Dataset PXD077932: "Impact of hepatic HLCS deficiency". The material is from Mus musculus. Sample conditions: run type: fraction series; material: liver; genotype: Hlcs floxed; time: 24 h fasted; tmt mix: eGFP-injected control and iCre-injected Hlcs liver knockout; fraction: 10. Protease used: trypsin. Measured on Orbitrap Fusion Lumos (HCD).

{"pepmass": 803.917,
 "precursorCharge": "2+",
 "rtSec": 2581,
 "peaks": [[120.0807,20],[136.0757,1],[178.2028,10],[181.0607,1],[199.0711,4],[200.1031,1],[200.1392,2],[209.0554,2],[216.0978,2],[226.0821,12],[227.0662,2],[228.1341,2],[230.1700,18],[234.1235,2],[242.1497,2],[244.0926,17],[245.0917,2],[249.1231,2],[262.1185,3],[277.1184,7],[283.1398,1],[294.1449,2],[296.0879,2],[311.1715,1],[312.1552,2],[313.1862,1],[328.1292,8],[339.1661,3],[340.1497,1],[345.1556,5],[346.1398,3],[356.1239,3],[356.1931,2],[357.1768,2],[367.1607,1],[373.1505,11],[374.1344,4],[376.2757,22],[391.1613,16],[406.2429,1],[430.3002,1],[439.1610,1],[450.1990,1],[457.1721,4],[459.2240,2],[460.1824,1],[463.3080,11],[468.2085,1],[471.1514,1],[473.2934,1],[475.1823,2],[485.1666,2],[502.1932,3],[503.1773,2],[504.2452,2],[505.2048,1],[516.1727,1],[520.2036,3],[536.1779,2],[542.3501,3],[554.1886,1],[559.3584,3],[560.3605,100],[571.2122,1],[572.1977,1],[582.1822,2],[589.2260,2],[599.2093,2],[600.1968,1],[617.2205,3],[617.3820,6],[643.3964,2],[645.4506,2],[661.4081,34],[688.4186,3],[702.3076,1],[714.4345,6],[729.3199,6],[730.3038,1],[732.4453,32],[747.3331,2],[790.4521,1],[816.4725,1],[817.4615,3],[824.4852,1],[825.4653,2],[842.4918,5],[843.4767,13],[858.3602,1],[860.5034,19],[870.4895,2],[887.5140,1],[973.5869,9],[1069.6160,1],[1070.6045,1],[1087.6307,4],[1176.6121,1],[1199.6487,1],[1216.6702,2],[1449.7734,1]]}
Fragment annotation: imm(F) 120.0807; internal-QA 200.1031; internal-NL-CO 200.1392; a2 216.0978; b2-H2O 226.0821; b2-NH3 227.0662; internal-NL 228.1341; cleaved tag 230.1700; internal-NF-CO 234.1235; internal-LQ 242.1497; b2 244.0926; internal-FE-CO 249.1231; internal-NF 262.1185; internal-FE 277.1184; internal-LQA 313.1862; internal-ENL-H2O 339.1661; internal-NLQ 356.1931; internal-ENL 357.1768; b3-H2O 373.1505; b3-NH3 374.1344; y1 376.2757; b3 391.1613; y2 463.3080; b4-H2O 502.1932; b4-NH3 503.1773; internal-FENL 504.2452; internal-NFEN 505.2048; b4 520.2036; y3-H2O 542.3501; y3 560.3605; b5-NH3 617.2205; y4-H2O 643.3964; y4 661.4081; y5-H2O 714.4345; b6-H2O 729.3199; b6-NH3 730.3038; y5 732.4453; b6 747.3331; y6-H2O 842.4918; y6-NH3 843.4767; b7-NH3 858.3602; y6 860.5034; y7 973.5869; y8-H2O 1069.6160; y8-NH3 1070.6045; y8 1087.6307; y9-NH3 1199.6487; y9 1216.6702
Top hit: ENFENLQATPSK[TMT6plex]
Estimated confidence: high
Competing matches: -
Modifications: a TMT 6/10/11-plex tag on K12
Chemical formula: C67[13C]4H112N17[15N]O24
Matched intensity: 79%
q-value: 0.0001
Source protein: Microtubule-associated tumor suppressor 1 homolog (Mtus1, Q5HZI1)
Taxon: Mus musculus
Measured neutral mass: 1605.819 Da